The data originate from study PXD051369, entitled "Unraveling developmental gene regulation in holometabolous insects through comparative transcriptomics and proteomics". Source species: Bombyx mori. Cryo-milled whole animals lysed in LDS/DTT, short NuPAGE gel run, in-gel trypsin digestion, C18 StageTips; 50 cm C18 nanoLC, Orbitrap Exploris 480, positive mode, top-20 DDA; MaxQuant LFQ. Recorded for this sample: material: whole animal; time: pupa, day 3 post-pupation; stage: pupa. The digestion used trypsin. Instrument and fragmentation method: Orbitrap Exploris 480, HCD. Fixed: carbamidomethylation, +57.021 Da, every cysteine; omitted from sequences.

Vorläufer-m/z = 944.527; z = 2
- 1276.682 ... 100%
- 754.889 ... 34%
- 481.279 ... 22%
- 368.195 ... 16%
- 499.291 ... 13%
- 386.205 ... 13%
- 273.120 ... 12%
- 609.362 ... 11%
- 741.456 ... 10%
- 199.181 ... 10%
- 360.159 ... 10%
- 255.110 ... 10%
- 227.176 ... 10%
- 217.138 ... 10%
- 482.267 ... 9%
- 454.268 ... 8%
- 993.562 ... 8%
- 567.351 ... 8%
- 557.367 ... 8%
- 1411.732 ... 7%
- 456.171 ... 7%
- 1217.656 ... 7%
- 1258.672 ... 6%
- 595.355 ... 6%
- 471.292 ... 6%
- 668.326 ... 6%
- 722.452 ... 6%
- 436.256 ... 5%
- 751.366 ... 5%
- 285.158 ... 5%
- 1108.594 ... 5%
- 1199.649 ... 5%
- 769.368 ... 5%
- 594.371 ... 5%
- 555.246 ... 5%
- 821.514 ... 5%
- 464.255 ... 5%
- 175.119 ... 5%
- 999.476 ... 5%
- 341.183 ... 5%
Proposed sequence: ILGNTIPADGDVLTFTLK [0.90]
Elemental formula: C86H142N20O27; Calculated monoisotopic mass: 1887.0353 Da; Intensity explained: 60%; Bonds covered: 8 of 17; Protein's organism: Bombyx mori
Assigned peaks: {"y12": 1276.682, "b5-H2O": 481.279, "b5": 499.291, "int. LGNT": 386.205, "int. GNT": 273.120, "y5": 609.362, "a2": 199.181, "int. GNT-H2O": 255.110, "b2": 227.176, "b5-NH3": 482.267, "y9": 993.562, "int. PADGD": 456.171, "y12-H2O": 1258.672, "a5": 471.292, "y6": 722.452, "int. LGN": 285.158, "y10": 1108.594, "int. PADGDV": 555.246, "y7": 821.514}
Probably mixed in: MLDFYSQFNPSPLSIK (2+, m/z 943.97): b3 360.159, y5 557.367, y7 741.456, y11 1217.656